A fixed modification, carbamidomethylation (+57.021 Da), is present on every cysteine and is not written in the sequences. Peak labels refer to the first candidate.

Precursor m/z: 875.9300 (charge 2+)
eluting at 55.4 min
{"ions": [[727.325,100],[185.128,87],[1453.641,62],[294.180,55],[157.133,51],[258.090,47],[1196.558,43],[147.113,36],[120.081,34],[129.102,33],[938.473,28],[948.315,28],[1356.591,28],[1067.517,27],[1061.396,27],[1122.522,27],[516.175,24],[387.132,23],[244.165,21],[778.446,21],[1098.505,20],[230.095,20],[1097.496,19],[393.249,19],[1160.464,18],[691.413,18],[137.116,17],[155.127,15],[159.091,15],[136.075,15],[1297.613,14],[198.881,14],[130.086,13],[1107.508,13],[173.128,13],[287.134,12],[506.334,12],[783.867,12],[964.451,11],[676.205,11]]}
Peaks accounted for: 120.08: immonium F, 129.10: y1-H2O, 130.09: y1-NH3, 147.11: y1, 157.13: a2, 185.13: b2, 230.10: PC-CO internal, 258.09: PC internal, 294.18: y2, 387.13: PCE internal, 393.25: y3, 506.33: y4, 516.18: PCEE internal, 676.21: PCEEC internal, 691.41: y6, 727.33: y12++, 778.45: y7, 783.87: y13++, 938.47: y8, 1067.52: y9, 1196.56: y10, 1356.59: y11, 1453.64: y12
First choice: ALLPCEECSGQLVFK
Chance of being right: 0.99
Mods: only the fixed ones; Share of listed intensity explained: 73%; Bonds covered: 12 of 14; Source protein: Poly [ADP-ribose] polymerase 1 (PARP1, P09874); Residues the ladder does not order: A1-L2, G10-Q11

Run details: The origin of the sample is Homo sapiens. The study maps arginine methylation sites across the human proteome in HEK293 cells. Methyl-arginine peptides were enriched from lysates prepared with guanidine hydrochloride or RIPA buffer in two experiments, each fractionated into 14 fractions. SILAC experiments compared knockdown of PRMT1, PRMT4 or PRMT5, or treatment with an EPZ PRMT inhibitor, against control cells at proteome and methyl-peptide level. Recorded for this sample: strain: HEK293; material: cells; extract: total proteome; method: SILAC labelling; fraction: 03. Fragmentation mode: HCD.